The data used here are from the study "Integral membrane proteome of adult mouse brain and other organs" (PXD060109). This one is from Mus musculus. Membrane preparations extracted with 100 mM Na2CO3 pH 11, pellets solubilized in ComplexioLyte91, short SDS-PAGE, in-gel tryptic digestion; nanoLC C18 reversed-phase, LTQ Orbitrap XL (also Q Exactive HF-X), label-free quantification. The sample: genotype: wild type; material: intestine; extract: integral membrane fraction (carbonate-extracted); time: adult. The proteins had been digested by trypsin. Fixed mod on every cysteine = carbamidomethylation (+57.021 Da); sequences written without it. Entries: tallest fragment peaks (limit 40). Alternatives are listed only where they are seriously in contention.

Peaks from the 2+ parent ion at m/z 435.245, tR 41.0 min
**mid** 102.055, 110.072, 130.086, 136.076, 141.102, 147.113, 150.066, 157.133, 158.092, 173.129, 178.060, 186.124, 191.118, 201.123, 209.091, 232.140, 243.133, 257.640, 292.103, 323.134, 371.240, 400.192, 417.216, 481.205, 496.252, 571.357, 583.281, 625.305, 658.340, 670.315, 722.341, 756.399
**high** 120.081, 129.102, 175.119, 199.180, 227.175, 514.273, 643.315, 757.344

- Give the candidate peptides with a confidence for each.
  LLEPNAGR
Confidence in the match: near certain, 99%

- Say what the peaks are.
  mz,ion
175.12,y1+ +R
232.14,y2+ +G
417.22,y4+ +NA
514.27,y5+ +P
257.64,y5++
643.32,y6+ +E
756.40,y7+ +L
227.18,b2+ +LL
158.09,y1-NH3+
400.19,y4-NH3+
625.31,y6-H2O+
199.18,a2+
243.13,int(LE)
102.06,Imm-E